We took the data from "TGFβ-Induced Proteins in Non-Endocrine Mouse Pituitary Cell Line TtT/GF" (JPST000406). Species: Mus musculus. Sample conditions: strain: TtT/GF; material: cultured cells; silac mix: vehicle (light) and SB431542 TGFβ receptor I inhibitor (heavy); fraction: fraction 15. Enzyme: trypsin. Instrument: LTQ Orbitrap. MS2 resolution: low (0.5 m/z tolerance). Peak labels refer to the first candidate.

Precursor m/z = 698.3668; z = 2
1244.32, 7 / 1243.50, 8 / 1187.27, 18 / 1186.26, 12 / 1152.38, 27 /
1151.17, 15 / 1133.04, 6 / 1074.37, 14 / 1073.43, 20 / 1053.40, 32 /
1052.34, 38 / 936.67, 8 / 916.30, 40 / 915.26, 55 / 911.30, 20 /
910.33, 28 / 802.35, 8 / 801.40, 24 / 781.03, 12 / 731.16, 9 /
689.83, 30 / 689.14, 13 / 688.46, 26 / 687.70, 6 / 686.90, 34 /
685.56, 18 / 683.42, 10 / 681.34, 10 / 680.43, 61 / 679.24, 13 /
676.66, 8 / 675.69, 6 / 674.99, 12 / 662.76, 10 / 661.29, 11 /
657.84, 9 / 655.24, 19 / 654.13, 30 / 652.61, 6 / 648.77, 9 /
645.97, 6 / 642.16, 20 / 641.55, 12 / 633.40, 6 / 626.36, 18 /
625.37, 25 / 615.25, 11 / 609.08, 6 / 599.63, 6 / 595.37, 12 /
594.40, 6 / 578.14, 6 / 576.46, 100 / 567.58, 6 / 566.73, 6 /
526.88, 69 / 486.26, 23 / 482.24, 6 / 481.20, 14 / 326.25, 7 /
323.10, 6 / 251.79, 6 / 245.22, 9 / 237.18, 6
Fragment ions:
m/z 323.10: y3
m/z 486.26: y4
m/z 615.25: y5
m/z 801.40: y6
m/z 915.26: y7
m/z 1052.34: y8
m/z 526.88: y8 2+
m/z 576.46: y9 2+
m/z 481.20: b4
m/z 595.37: b5
m/z 910.33: b7
m/z 1073.43: b8
m/z 1243.50: b10
m/z 326.25: b3-H2O
m/z 578.14: b5-NH3
m/z 689.14: p-H2O 2+
m/z 482.24: b4 isotope
m/z 802.35: y6 isotope
m/z 911.30: b7 isotope
m/z 916.30: y7 isotope
m/z 1053.40: y8 isotope
m/z 1074.37: b8 isotope
m/z 1244.32: b10 isotope
Rank 1: LMVHNWEYLGK[Label:13C(6)] [confident, 99%]
Formula: C59[13C]6H96N16O16S | Mass error: +5.6 ppm | Bonds covered: 8 of 10 | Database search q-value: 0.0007 | Organism: Mus musculus